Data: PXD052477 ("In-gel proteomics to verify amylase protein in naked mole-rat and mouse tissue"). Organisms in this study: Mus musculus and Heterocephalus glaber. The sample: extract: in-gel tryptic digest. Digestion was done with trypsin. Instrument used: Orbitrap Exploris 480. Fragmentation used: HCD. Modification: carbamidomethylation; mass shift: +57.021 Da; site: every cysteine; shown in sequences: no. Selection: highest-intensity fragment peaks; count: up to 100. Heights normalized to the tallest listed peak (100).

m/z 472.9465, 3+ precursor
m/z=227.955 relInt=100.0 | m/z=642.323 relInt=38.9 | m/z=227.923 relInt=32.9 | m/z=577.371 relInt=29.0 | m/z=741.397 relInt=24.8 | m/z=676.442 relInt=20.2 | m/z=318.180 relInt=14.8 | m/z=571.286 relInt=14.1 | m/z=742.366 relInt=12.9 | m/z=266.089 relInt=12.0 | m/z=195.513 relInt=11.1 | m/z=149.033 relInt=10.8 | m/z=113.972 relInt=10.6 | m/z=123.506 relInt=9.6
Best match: Q(deam)RDGIAVVGIFLK - 85%
Chemical formula: C65H109N17O18
Calculated mass: 1415.8137 Da
Matched intensity: 41%
Backbone bonds with an ion: 4 of 12
Precursor neutral mass: 1415.818 Da
Stretches of unproven order: Q1-I5, G9-K13
Fragment assignments: 642.32 [b(6)], 577.37 [y(5)], 741.40 [b(7)], 676.44 [y(6)], 318.18 [internal GIF], 571.29 [b(5)]